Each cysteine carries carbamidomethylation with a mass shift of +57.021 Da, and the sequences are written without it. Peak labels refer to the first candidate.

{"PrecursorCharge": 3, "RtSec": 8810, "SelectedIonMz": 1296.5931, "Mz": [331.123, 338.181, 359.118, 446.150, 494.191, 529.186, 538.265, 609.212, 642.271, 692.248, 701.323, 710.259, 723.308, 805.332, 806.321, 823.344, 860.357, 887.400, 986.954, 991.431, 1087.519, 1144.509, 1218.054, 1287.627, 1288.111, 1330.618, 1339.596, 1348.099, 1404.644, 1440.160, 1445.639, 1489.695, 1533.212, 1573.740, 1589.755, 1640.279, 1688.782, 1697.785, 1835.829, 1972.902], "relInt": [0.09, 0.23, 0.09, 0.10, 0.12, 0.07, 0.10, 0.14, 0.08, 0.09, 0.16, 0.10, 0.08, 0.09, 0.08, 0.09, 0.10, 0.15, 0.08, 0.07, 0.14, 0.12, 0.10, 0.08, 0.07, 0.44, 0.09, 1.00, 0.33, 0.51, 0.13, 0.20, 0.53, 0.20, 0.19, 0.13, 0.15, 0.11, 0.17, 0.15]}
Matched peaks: 331.12 -> internal-SNE, 338.18 -> y2+, 359.12 -> internal-NED, 446.15 -> internal-SNED, 494.19 -> b4+, 538.27 -> y4+, 609.21 -> b5+, 692.25 -> b6-H2O+, 701.32 -> y5+, 710.26 -> b6+, 723.31 -> internal-PYFWE, 805.33 -> b7-H2O+, 806.32 -> b7-NH3+, 823.34 -> b7+, 887.40 -> y6+, 986.95 -> y15++, 991.43 -> b9-H2O+, 1087.52 -> y8+, 1144.51 -> y17++, 1218.05 -> y18++, 1330.62 -> y10+, 1339.60 -> y20-NH3++, 1348.10 -> y20++, 1404.64 -> y21++, 1440.16 -> y22++, 1445.64 -> y11+, 1489.70 -> y23++, 1533.21 -> y24++, 1573.74 -> y12+, 1589.76 -> y25++, 1640.28 -> y26++, 1688.78 -> y13+, 1697.79 -> y27++, 1835.83 -> y14+, 1972.90 -> y15+
Shortlist:
#1 YSNEDTLSVALPYFWEHFDKDGWSLWYAEYR - 0.99
PTMs: none; Formula: C185H243N41O53; Calculated mass: 3886.7580 Da; Precursor mass error: -0.1 ppm; Share of listed intensity explained: 94%; Bonds covered: 21 of 30; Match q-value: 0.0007; Protein match: Elongation factor 1-gamma (Eef1g, Q9D8N0); Position in protein: 297-327; Species: Mus musculus; Precursor neutral mass: 3886.757 Da; Order taken from the database: Y1-E4, P12-Y13, W15-E16, G22-W23, S24-L25, A28-E29, Y30-R31

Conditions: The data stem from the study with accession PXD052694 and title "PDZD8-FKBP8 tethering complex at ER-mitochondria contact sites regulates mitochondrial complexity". This one is from Mus musculus. Sample details: strain: Neuro2a; material: cells; genotype: Pdzd8-V5-TurboID knock-in; treatment: biotin; dose: 50 µM; time: 30 min; medium: DMEM complete; extract: streptavidin-enriched biotinylated peptides. Protein cleavage by trypsin. Measured on Q Exactive.